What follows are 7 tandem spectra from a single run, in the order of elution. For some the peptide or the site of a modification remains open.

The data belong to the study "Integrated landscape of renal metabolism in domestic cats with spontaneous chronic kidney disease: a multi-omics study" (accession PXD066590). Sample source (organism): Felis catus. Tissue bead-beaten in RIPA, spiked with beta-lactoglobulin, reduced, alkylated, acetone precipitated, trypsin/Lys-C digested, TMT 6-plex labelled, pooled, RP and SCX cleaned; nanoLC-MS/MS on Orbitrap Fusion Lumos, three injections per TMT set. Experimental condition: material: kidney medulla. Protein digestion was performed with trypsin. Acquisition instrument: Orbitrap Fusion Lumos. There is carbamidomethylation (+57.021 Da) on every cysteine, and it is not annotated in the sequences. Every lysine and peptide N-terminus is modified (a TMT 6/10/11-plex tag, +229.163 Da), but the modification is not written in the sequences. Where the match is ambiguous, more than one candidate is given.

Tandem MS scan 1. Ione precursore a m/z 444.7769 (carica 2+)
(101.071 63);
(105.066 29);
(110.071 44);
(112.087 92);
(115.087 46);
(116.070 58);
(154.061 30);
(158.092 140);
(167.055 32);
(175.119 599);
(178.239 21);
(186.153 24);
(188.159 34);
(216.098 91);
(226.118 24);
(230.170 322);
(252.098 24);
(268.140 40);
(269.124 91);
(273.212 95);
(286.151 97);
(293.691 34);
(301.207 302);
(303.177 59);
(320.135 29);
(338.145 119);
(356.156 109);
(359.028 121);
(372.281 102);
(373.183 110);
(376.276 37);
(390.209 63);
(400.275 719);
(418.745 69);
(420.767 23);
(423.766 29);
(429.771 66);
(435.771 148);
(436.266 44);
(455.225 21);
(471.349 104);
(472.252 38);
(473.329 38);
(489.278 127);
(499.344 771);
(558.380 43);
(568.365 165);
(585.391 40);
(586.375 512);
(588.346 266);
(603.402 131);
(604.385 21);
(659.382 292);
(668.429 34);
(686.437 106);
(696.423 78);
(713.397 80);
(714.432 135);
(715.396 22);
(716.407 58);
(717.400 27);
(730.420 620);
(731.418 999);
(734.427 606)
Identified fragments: none made
Putative peptide: unidentified

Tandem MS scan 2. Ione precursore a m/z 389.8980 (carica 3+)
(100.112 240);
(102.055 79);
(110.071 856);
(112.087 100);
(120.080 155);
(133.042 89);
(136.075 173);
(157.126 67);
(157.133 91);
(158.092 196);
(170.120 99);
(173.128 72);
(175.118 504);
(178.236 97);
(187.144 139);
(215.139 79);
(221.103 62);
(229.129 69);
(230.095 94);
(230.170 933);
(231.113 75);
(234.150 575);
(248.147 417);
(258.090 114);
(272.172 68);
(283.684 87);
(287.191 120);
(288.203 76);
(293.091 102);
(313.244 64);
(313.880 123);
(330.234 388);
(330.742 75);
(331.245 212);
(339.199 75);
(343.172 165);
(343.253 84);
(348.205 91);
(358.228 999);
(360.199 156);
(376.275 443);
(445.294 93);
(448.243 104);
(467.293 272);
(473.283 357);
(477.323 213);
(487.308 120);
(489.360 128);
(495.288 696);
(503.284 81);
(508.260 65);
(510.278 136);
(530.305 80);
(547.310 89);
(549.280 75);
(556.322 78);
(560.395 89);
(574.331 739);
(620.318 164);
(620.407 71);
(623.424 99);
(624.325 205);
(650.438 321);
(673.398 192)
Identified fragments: [(175.118, "y(1)"), (360.199, "y(3)"), (473.283, "y(4)"), (574.331, "y(5)"), (673.398, "y(6)"), (287.191, "b(1)"), (358.228, "b(2)"), (495.288, "b(3)"), (248.147, "b(3)(2+)"), (348.205, "b(5)(2+)"), (158.092, "y(1)-NH3"), (229.129, "y(2)-NH3"), (343.172, "y(3)-NH3"), (556.322, "y(5)-H2O"), (339.199, "b(5)-H2O(2+)"), (330.234, "a(2)"), (467.293, "a(3)"), (187.144, "int(TI-CO)"), (215.139, "int(TI)"), (110.071, "imm H"), (112.087, "imm R-NH3"), (230.170, "intact tag")]
Putative peptide: GAHVTINAR 0.95

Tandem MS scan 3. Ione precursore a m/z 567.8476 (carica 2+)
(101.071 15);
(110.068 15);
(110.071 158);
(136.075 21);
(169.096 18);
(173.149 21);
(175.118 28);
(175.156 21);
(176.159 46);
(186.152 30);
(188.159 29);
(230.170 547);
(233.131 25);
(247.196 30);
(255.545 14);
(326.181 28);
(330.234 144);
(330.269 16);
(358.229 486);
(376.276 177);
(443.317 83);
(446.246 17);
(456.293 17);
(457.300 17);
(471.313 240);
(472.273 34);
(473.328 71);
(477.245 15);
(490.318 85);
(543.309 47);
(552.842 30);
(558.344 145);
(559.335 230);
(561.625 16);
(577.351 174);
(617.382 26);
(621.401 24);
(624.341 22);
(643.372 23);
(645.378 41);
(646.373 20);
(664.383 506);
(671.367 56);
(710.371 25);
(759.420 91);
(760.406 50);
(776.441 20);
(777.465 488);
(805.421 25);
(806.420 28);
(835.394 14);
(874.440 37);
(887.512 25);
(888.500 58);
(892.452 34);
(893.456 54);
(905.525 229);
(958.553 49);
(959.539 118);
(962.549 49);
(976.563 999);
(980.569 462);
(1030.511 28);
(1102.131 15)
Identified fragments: none made
Putative peptide: no peptide assigned

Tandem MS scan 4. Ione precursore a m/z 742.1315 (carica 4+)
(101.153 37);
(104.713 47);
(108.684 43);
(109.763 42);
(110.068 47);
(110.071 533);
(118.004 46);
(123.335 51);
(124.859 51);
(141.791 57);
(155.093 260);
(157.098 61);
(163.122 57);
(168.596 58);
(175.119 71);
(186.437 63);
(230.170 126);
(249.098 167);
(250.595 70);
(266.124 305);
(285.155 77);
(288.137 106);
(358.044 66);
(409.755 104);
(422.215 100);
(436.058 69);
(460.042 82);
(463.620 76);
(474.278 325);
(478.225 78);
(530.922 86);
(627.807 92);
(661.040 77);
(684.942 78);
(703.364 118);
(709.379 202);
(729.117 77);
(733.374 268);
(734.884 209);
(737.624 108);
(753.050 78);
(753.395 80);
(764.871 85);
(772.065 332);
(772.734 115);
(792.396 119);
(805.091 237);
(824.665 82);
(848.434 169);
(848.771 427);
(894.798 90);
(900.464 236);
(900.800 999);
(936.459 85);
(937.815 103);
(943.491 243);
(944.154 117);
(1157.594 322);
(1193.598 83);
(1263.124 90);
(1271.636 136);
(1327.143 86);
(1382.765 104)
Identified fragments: none made
Putative peptide: no peptide assigned

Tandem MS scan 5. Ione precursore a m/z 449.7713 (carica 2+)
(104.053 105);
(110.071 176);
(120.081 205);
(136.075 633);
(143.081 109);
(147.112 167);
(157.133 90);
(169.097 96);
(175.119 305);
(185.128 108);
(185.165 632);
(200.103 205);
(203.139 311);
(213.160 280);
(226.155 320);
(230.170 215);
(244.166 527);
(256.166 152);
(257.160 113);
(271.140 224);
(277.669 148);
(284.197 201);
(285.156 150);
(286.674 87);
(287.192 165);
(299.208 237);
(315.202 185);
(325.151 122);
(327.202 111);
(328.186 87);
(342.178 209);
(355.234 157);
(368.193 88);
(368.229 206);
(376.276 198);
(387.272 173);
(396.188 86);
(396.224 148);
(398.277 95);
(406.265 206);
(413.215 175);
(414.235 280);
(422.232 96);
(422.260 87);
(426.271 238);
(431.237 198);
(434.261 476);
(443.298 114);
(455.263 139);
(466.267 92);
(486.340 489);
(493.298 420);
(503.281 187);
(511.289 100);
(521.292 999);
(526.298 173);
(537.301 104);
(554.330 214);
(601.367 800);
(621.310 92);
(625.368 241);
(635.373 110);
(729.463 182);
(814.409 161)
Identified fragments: none made
Putative peptide: not identified

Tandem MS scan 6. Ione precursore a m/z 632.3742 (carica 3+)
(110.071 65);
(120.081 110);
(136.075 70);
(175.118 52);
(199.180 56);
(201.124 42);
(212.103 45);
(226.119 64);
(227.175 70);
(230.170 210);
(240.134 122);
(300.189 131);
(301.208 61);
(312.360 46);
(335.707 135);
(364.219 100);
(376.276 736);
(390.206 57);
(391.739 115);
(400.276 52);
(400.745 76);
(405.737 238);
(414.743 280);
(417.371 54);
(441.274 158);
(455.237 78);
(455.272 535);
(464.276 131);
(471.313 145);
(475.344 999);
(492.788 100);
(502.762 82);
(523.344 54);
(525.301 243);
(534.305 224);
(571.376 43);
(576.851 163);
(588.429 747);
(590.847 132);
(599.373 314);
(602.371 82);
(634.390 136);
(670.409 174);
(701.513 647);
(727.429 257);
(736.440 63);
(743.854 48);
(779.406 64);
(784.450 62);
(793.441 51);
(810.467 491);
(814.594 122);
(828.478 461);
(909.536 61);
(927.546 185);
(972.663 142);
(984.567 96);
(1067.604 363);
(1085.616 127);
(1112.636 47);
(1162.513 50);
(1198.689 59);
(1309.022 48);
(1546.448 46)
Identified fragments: none made
Putative peptide: not identified

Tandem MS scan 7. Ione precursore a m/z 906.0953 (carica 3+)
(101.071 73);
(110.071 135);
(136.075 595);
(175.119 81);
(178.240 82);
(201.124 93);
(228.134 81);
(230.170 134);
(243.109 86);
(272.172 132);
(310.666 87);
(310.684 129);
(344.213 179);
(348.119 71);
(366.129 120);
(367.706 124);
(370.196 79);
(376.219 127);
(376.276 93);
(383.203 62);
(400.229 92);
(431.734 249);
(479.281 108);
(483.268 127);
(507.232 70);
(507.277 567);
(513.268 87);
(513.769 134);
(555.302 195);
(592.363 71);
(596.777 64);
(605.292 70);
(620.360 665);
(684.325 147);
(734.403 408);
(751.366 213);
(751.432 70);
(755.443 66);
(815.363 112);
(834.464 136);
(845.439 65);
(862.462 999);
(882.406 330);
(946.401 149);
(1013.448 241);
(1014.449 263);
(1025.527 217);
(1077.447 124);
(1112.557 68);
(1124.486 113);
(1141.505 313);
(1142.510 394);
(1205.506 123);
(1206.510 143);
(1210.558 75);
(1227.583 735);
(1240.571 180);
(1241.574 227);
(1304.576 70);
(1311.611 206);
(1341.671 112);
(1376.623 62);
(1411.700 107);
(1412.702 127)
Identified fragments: none made
Putative peptide: none found
Some peaks fit a peptide that may have been co-isolated: NYINQYSDIAVQMMMHM(ox)QPR, charge 3, m/z 905.76; its peaks: y(1) 175.119, y(2) 272.172, y(3) 400.229, b(2) 507.277, b(3) 620.360, y(5) 684.325, b(4) 734.403, y(6) 815.363, b(5) 862.462, y(7) 946.401, b(6) 1025.527, y(8) 1077.447, b(7) 1112.557, y(9) 1205.506, b(8) 1227.583, y(10) 1304.576, b(10) 1411.700